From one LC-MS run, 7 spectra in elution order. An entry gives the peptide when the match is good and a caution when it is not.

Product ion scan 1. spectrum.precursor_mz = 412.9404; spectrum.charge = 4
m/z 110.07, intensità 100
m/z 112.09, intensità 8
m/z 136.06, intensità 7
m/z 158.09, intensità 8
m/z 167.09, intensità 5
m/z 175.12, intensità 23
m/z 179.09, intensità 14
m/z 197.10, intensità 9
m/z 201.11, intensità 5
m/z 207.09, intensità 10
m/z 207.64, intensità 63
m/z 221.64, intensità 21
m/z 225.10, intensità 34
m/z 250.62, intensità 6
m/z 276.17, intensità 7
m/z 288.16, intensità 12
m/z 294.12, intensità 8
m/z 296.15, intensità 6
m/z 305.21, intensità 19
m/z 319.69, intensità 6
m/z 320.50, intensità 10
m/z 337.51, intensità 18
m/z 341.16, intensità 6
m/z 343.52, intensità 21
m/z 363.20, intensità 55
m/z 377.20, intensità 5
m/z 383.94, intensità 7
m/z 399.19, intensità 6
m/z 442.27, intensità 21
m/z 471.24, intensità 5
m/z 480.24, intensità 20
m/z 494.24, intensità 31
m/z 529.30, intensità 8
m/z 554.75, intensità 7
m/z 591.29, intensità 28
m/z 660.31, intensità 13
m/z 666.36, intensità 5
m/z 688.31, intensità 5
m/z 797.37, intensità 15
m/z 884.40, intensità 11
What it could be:
* (+304.21)-HSHSHS(+79.97)PMSTR selected as M+1: 0.99
Ion assignments:
m/z 110.07, intensità 100 "imm. H"
m/z 112.09, intensità 8 "imm. R-NH3"
m/z 136.06, intensità 7 "?"
m/z 158.09, intensità 8 "y1-NH3"
m/z 167.09, intensità 5 "?"
m/z 175.12, intensità 23 "y1"
m/z 179.09, intensità 14 "?"
m/z 197.10, intensità 9 "internal-SH-CO"
m/z 201.11, intensità 5 "?"
m/z 207.09, intensità 10 "internal-SH-H2O"
m/z 207.64, intensità 63 "?"
m/z 221.64, intensità 21 "b1^2+"
m/z 225.10, intensità 34 "internal-SH"
m/z 250.62, intensità 6 "?"
m/z 276.17, intensità 7 "y2"
m/z 288.16, intensità 12 "?"
m/z 294.12, intensità 8 "?"
m/z 296.15, intensità 6 "y5^2+"
m/z 305.21, intensità 19 "tag ion"
m/z 319.69, intensità 6 "?"
m/z 320.50, intensità 10 "?"
m/z 337.51, intensità 18 "?"
m/z 341.16, intensità 6 "?"
m/z 343.52, intensità 21 "?"
m/z 363.20, intensità 55 "y3"
m/z 377.20, intensità 5 "b4^2+"
m/z 383.94, intensità 7 "?"
m/z 399.19, intensità 6 "y7-H3PO4^2+"
m/z 442.27, intensità 21 "b1"
m/z 471.24, intensità 5 "?"
m/z 480.24, intensità 20 "b6-H3PO4^2+"
m/z 494.24, intensità 31 "y4"
m/z 529.30, intensità 8 "b2"
m/z 554.75, intensità 7 "y10-H3PO4^2+"
m/z 591.29, intensità 28 "y5"
m/z 660.31, intensità 13 "y6-H3PO4"
m/z 666.36, intensità 5 "b3"
m/z 688.31, intensità 5 "?"
m/z 797.37, intensità 15 "y7-H3PO4"
m/z 884.40, intensità 11 "y8-H3PO4"

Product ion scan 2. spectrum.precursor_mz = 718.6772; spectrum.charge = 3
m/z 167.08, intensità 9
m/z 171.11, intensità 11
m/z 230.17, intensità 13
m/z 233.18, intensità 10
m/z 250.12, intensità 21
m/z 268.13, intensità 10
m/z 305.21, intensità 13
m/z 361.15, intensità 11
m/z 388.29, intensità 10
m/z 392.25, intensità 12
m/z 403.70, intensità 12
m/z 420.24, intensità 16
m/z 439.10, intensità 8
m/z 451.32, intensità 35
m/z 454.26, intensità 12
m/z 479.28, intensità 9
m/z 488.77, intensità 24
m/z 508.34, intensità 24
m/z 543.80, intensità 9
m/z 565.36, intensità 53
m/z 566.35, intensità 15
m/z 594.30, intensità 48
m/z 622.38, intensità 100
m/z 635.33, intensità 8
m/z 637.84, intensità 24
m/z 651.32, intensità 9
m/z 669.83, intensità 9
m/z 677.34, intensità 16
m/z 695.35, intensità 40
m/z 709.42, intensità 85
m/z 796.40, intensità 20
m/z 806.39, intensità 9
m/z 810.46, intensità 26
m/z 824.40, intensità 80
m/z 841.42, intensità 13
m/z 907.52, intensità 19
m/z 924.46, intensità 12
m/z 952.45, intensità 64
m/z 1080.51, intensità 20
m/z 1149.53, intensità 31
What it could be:
* (+304.21)-SSDTEQQS(+79.97)PTSGGGK(+304.21): 0.99
Ion assignments:
m/z 167.08, intensità 9 "?"
m/z 171.11, intensità 11 "?"
m/z 230.17, intensità 13 "?"
m/z 233.18, intensità 10 "?"
m/z 250.12, intensità 21 "?"
m/z 268.13, intensità 10 "?"
m/z 305.21, intensità 13 "tag ion"
m/z 361.15, intensità 11 "?"
m/z 388.29, intensità 10 "?"
m/z 392.25, intensità 12 "b1"
m/z 403.70, intensità 12 "?"
m/z 420.24, intensità 16 "?"
m/z 439.10, intensità 8 "?"
m/z 451.32, intensità 35 "y1"
m/z 454.26, intensità 12 "y7^2+"
m/z 479.28, intensità 9 "b2"
m/z 488.77, intensità 24 "y8-H3PO4^2+"
m/z 508.34, intensità 24 "y2"
m/z 543.80, intensità 9 "?"
m/z 565.36, intensità 53 "y3"
m/z 566.35, intensità 15 "?"
m/z 594.30, intensità 48 "b3"
m/z 622.38, intensità 100 "y4"
m/z 635.33, intensità 8 "?"
m/z 637.84, intensità 24 "?"
m/z 651.32, intensità 9 "?"
m/z 669.83, intensità 9 "?"
m/z 677.34, intensità 16 "b4-H2O"
m/z 695.35, intensità 40 "b4"
m/z 709.42, intensità 85 "y5"
m/z 796.40, intensità 20 "a5"
m/z 806.39, intensità 9 "b5-H2O"
m/z 810.46, intensità 26 "y6"
m/z 824.40, intensità 80 "b5"
m/z 841.42, intensità 13 "?"
m/z 907.52, intensità 19 "y7"
m/z 924.46, intensità 12 "a6"
m/z 952.45, intensità 64 "b6"
m/z 1080.51, intensità 20 "b7"
m/z 1149.53, intensità 31 "b8-H3PO4"

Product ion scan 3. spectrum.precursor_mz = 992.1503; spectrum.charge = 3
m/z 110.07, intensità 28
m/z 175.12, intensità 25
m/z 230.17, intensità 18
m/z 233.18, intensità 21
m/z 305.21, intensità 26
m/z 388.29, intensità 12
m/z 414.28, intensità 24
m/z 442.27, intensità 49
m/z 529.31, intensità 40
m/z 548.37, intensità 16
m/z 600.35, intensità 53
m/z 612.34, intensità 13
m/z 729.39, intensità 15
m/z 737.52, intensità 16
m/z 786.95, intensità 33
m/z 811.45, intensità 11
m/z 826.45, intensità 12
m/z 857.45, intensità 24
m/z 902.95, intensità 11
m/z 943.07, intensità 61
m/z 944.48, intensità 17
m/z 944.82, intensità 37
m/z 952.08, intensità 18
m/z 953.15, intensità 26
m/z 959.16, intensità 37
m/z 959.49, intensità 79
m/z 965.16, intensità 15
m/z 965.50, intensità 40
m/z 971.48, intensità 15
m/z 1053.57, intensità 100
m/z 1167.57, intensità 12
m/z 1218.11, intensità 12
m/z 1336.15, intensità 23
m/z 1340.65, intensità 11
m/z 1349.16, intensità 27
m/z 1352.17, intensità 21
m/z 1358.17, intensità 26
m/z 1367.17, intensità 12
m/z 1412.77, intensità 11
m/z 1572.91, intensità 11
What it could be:
* (+304.21)-HTS(+79.97)C(+57.02)SSAGNDSK(+304.21)PVQEAPSVAR selected as M+1: 0.40
* (+304.21)-HTSC(+57.02)S(+79.97)SAGNDSK(+304.21)PVQEAPSVAR selected as M+1: 0.20
* (+304.21)-HTSC(+57.02)SS(+79.97)AGNDSK(+304.21)PVQEAPSVAR selected as M+1: 0.15
* (+304.21)-HT(+79.97)SC(+57.02)SSAGNDSK(+304.21)PVQEAPSVAR selected as M+1: 0.05
Ion assignments, assuming the first:
m/z 110.07, intensità 28 "imm. H"
m/z 175.12, intensità 25 "y1"
m/z 230.17, intensità 18 "?"
m/z 233.18, intensità 21 "?"
m/z 305.21, intensità 26 "tag ion"
m/z 388.29, intensità 12 "?"
m/z 414.28, intensità 24 "a1"
m/z 442.27, intensità 49 "b1"
m/z 529.31, intensità 40 "y5"
m/z 548.37, intensità 16 "?"
m/z 600.35, intensità 53 "y6"
m/z 612.34, intensità 13 "b3-H3PO4"
m/z 729.39, intensità 15 "y7"
m/z 737.52, intensità 16 "?"
m/z 786.95, intensità 33 "y12^2+"
m/z 811.45, intensità 11 "?"
m/z 826.45, intensità 12 "?"
m/z 857.45, intensità 24 "y8"
m/z 902.95, intensità 11 "?"
m/z 943.07, intensità 61 "?"
m/z 944.48, intensità 17 "?"
m/z 944.82, intensità 37 "?"
m/z 952.08, intensità 18 "?"
m/z 953.15, intensità 26 "?"
m/z 959.16, intensità 37 "p-H3PO4^3+"
m/z 959.49, intensità 79 "p-H3PO4^3+ isotope"
m/z 965.16, intensità 15 "?"
m/z 965.50, intensità 40 "?"
m/z 971.48, intensità 15 "?"
m/z 1053.57, intensità 100 "y10"
m/z 1167.57, intensità 12 "?"
m/z 1218.11, intensità 12 "?"
m/z 1336.15, intensità 23 "?"
m/z 1340.65, intensità 11 "?"
m/z 1349.16, intensità 27 "?"
m/z 1352.17, intensità 21 "?"
m/z 1358.17, intensità 26 "?"
m/z 1367.17, intensità 12 "?"
m/z 1412.77, intensità 11 "?"
m/z 1572.91, intensità 11 "y12"

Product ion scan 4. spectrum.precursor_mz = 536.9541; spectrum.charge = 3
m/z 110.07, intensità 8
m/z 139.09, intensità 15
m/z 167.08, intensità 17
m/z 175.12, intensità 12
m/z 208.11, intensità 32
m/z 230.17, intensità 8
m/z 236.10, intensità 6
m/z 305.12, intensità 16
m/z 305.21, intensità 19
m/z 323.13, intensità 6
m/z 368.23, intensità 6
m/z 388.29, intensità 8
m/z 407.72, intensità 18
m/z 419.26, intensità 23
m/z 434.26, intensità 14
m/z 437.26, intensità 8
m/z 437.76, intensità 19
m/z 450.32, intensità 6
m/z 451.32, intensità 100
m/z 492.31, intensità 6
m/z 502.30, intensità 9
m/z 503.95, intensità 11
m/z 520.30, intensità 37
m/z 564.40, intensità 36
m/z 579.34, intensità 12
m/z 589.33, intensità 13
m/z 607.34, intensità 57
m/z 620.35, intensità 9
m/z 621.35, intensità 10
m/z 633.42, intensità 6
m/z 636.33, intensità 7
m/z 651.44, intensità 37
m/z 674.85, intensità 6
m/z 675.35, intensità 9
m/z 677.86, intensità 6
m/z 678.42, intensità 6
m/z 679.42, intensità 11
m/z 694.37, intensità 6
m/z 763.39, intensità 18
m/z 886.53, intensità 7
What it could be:
* (+304.21)-NTSSS(+79.97)PSLK(+304.21): 0.95
Ion assignments:
m/z 110.07, intensità 8 "?"
m/z 139.09, intensità 15 "?"
m/z 167.08, intensità 17 "?"
m/z 175.12, intensità 12 "?"
m/z 208.11, intensità 32 "?"
m/z 230.17, intensità 8 "?"
m/z 236.10, intensità 6 "?"
m/z 305.12, intensità 16 "?"
m/z 305.21, intensità 19 "tag ion"
m/z 323.13, intensità 6 "?"
m/z 368.23, intensità 6 "?"
m/z 388.29, intensità 8 "?"
m/z 407.72, intensità 18 "?"
m/z 419.26, intensità 23 "b1"
m/z 434.26, intensità 14 "?"
m/z 437.26, intensità 8 "?"
m/z 437.76, intensità 19 "?"
m/z 450.32, intensità 6 "?"
m/z 451.32, intensità 100 "y1"
m/z 492.31, intensità 6 "a2"
m/z 502.30, intensità 9 "b2-H2O"
m/z 503.95, intensità 11 "?"
m/z 520.30, intensità 37 "b2"
m/z 564.40, intensità 36 "y2"
m/z 579.34, intensità 12 "a3"
m/z 589.33, intensità 13 "b3-H2O"
m/z 607.34, intensità 57 "b3"
m/z 620.35, intensità 9 "?"
m/z 621.35, intensità 10 "?"
m/z 633.42, intensità 6 "y3-H2O"
m/z 636.33, intensità 7 "?"
m/z 651.44, intensità 37 "y3"
m/z 674.85, intensità 6 "?"
m/z 675.35, intensità 9 "?"
m/z 677.86, intensità 6 "?"
m/z 678.42, intensità 6 "?"
m/z 679.42, intensità 11 "?"
m/z 694.37, intensità 6 "b4"
m/z 763.39, intensità 18 "b5-H3PO4"
m/z 886.53, intensità 7 "?"

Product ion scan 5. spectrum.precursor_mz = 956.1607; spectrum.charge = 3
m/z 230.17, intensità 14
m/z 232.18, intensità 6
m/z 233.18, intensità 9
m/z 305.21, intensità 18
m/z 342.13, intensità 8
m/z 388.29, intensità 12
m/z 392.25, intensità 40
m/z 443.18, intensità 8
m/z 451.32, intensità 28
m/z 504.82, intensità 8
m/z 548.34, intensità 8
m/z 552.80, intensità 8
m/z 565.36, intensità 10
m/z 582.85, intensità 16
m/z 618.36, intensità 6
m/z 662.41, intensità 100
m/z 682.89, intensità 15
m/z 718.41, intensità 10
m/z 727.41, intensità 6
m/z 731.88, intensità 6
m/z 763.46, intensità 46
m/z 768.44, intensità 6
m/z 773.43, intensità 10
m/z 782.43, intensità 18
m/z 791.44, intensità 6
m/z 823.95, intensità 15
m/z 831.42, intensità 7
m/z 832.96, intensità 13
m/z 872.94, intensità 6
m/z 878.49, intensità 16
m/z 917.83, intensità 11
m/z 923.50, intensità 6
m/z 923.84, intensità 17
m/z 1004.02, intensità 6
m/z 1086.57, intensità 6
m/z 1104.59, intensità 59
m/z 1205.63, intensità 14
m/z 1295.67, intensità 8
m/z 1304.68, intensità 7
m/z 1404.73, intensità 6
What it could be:
* (+304.21)-SPSK(+304.21)SS(+79.97)AEAQTPEDTPNK(+304.21): 0.75
* (+304.21)-SPSK(+304.21)S(+79.97)SAEAQTPEDTPNK(+304.21): 0.20
Ion assignments, assuming the first:
m/z 230.17, intensità 14 "?"
m/z 232.18, intensità 6 "?"
m/z 233.18, intensità 9 "?"
m/z 305.21, intensità 18 "tag ion"
m/z 342.13, intensità 8 "internal-PED"
m/z 388.29, intensità 12 "?"
m/z 392.25, intensità 40 "b1"
m/z 443.18, intensità 8 "internal-TPED"
m/z 451.32, intensità 28 "y1"
m/z 504.82, intensità 8 "b4^2+"
m/z 548.34, intensità 8 "b5^2+"
m/z 552.80, intensità 8 "y7^2+"
m/z 565.36, intensità 10 "y2"
m/z 582.85, intensità 16 "b6-H3PO4^2+"
m/z 618.36, intensità 6 "b7-H3PO4^2+"
m/z 662.41, intensità 100 "y3"
m/z 682.89, intensità 15 "b8-H3PO4^2+"
m/z 718.41, intensità 10 "b9-H3PO4^2+"
m/z 727.41, intensità 6 "?"
m/z 731.88, intensità 6 "b8^2+"
m/z 763.46, intensità 46 "y4"
m/z 768.44, intensità 6 "?"
m/z 773.43, intensità 10 "?"
m/z 782.43, intensità 18 "b10-H3PO4^2+"
m/z 791.44, intensità 6 "?"
m/z 823.95, intensità 15 "?"
m/z 831.42, intensità 7 "b10^2+"
m/z 832.96, intensità 13 "b11-H3PO4^2+"
m/z 872.94, intensità 6 "b11-H2O^2+"
m/z 878.49, intensità 16 "y5"
m/z 917.83, intensità 11 "?"
m/z 923.50, intensità 6 "p-H3PO4^3+"
m/z 923.84, intensità 17 "p-H3PO4^3+ isotope"
m/z 1004.02, intensità 6 "?"
m/z 1086.57, intensità 6 "y7-H2O"
m/z 1104.59, intensità 59 "y7"
m/z 1205.63, intensità 14 "y8"
m/z 1295.67, intensità 8 "?"
m/z 1304.68, intensità 7 "?"
m/z 1404.73, intensità 6 "y10"

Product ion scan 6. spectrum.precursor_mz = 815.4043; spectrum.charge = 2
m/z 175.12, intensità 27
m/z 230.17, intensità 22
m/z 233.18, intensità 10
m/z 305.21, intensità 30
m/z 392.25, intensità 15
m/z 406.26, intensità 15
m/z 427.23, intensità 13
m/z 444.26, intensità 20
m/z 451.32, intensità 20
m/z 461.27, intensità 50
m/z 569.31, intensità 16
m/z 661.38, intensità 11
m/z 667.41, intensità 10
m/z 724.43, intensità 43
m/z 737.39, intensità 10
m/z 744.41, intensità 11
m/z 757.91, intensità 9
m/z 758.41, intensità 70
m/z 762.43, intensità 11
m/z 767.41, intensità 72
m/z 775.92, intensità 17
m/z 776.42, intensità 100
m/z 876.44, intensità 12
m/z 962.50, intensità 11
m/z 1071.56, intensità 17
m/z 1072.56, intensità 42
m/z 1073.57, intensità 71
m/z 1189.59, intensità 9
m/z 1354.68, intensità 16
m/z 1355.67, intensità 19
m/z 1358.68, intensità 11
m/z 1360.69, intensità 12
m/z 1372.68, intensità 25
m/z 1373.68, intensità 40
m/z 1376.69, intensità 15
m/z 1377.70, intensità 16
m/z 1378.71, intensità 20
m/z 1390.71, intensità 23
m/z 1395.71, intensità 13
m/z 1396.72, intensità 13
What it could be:
* (+304.21)-SS(+79.97)PVMVSNPATR: 0.80
Ion assignments:
m/z 175.12, intensità 27 "y1"
m/z 230.17, intensità 22 "?"
m/z 233.18, intensità 10 "?"
m/z 305.21, intensità 30 "tag ion"
m/z 392.25, intensità 15 "b1"
m/z 406.26, intensità 15 "?"
m/z 427.23, intensità 13 "y4-NH3"
m/z 444.26, intensità 20 "y4"
m/z 451.32, intensità 20 "?"
m/z 461.27, intensità 50 "b2-H3PO4"
m/z 569.31, intensità 16 "?"
m/z 661.38, intensità 11 "?"
m/z 667.41, intensità 10 "?"
m/z 724.43, intensità 43 "?"
m/z 737.39, intensità 10 "?"
m/z 744.41, intensità 11 "?"
m/z 757.91, intensità 9 "?"
m/z 758.41, intensità 70 "?"
m/z 762.43, intensità 11 "?"
m/z 767.41, intensità 72 "?"
m/z 775.92, intensità 17 "?"
m/z 776.42, intensità 100 "?"
m/z 876.44, intensità 12 "?"
m/z 962.50, intensità 11 "?"
m/z 1071.56, intensità 17 "y10"
m/z 1072.56, intensità 42 "?"
m/z 1073.57, intensità 71 "?"
m/z 1189.59, intensità 9 "?"
m/z 1354.68, intensità 16 "?"
m/z 1355.67, intensità 19 "?"
m/z 1358.68, intensità 11 "?"
m/z 1360.69, intensità 12 "?"
m/z 1372.68, intensità 25 "?"
m/z 1373.68, intensità 40 "?"
m/z 1376.69, intensità 15 "?"
m/z 1377.70, intensità 16 "?"
m/z 1378.71, intensità 20 "?"
m/z 1390.71, intensità 23 "?"
m/z 1395.71, intensità 13 "?"
m/z 1396.72, intensità 13 "?"

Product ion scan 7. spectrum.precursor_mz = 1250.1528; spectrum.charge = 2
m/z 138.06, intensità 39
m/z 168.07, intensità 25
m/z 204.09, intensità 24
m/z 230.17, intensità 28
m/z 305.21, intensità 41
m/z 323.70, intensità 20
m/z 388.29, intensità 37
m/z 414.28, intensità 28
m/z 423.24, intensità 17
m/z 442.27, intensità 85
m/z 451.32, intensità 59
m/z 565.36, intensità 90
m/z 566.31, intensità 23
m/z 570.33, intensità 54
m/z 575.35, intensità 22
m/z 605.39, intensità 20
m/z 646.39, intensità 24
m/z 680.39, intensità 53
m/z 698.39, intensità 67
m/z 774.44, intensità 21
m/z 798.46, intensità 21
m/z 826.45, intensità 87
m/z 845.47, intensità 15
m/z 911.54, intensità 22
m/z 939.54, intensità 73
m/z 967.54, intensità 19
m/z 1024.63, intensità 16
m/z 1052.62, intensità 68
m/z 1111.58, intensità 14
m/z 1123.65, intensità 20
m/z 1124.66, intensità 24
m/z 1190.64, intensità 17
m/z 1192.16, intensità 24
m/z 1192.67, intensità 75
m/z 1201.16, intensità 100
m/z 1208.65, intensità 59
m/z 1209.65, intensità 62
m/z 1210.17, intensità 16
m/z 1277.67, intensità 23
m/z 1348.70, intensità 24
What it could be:
* (+304.21)-HQQQLLAS(+79.97)PGSSTVDNK(+304.21) selected as M+1: 0.98
Ion assignments:
m/z 138.06, intensità 39 "?"
m/z 168.07, intensità 25 "?"
m/z 204.09, intensità 24 "?"
m/z 230.17, intensità 28 "?"
m/z 305.21, intensità 41 "tag ion"
m/z 323.70, intensità 20 "?"
m/z 388.29, intensità 37 "?"
m/z 414.28, intensità 28 "a1"
m/z 423.24, intensità 17 "?"
m/z 442.27, intensità 85 "b1"
m/z 451.32, intensità 59 "y1"
m/z 565.36, intensità 90 "y2"
m/z 566.31, intensità 23 "?"
m/z 570.33, intensità 54 "b2"
m/z 575.35, intensità 22 "?"
m/z 605.39, intensità 20 "?"
m/z 646.39, intensità 24 "?"
m/z 680.39, intensità 53 "y3"
m/z 698.39, intensità 67 "b3"
m/z 774.44, intensità 21 "?"
m/z 798.46, intensità 21 "a4"
m/z 826.45, intensità 87 "b4"
m/z 845.47, intensità 15 "?"
m/z 911.54, intensità 22 "a5"
m/z 939.54, intensità 73 "b5"
m/z 967.54, intensità 19 "y6"
m/z 1024.63, intensità 16 "a6"
m/z 1052.62, intensità 68 "b6"
m/z 1111.58, intensità 14 "y8"
m/z 1123.65, intensità 20 "b7"
m/z 1124.66, intensità 24 "b7 isotope"
m/z 1190.64, intensità 17 "y9-H2O"
m/z 1192.16, intensità 24 "?"
m/z 1192.67, intensità 75 "b8-H3PO4"
m/z 1201.16, intensità 100 "?"
m/z 1208.65, intensità 59 "y9"
m/z 1209.65, intensità 62 "y9 isotope"
m/z 1210.17, intensità 16 "?"
m/z 1277.67, intensità 23 "y10-H3PO4"
m/z 1348.70, intensità 24 "y11-H3PO4"

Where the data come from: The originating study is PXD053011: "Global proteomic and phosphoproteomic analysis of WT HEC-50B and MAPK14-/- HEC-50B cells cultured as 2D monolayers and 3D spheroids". Sample organism: Homo sapiens. CSK lysis, reduction/alkylation, LysC/trypsin digestion, TMTpro 16plex labelling, pooling, high pH reversed-phase fractionation, Fe-NTA phosphopeptide enrichment; nanoLC on Aurora C18, 100 min gradient, Orbitrap Exploris 480 turboTMTpro, HCD. Recorded for this sample: strain: HEC-50B; material: cells; time: 12 days culture; extract: phosphopeptides (Fe-NTA enrichment); mixed conditions: wild type and MAPK14 knockout, 2D monolayer and 3D spheroid; fraction: 1. Enzyme: trypsin. Which instrument and fragmentation? Orbitrap Exploris 480 and HCD.